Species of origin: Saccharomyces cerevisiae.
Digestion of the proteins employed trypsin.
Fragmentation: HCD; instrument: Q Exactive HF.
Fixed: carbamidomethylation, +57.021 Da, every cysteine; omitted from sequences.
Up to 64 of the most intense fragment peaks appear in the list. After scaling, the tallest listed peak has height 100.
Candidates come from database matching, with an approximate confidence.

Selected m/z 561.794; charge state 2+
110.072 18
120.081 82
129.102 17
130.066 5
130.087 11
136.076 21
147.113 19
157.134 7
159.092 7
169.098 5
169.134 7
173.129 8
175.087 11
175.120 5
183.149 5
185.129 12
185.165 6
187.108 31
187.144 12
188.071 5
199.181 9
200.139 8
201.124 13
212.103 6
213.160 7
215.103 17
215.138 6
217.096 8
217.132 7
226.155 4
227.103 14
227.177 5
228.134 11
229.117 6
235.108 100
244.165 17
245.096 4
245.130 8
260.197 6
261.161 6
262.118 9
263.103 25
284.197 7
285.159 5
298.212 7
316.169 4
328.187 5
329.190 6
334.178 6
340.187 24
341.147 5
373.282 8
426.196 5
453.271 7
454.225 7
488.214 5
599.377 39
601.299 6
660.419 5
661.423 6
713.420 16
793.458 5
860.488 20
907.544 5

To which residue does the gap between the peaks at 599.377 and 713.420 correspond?
Peak-to-peak difference 114.043; matches asparagine (N), residue mass 114.043.

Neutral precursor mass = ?
1121.573 Da, i.e. (m/z − 1.00728) × 2.

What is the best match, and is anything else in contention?
DFFNPELIK (0.99)

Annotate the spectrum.
mz,ion
120.081,imm(F)
129.102,y1-18
130.087,y1-17
147.113,y1
199.181,internal LI-28
212.103,internal NP
227.103,internal PE
227.177,internal LI
235.108,a2
245.096,b2-18
260.197,y2
262.118,internal FN
263.103,b2
340.187,internal PEL
341.147,internal NPE
373.282,y3
453.271,internal PELI
488.214,internal FNPE
599.377,y5
713.420,y6
860.488,y7

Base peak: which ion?
The peak at m/z 235.108 comes from a2, that is, the first 2 residues (DF), charge 1+, minus CO.

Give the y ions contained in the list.
y1, y2, y3, y5, y6 and y7.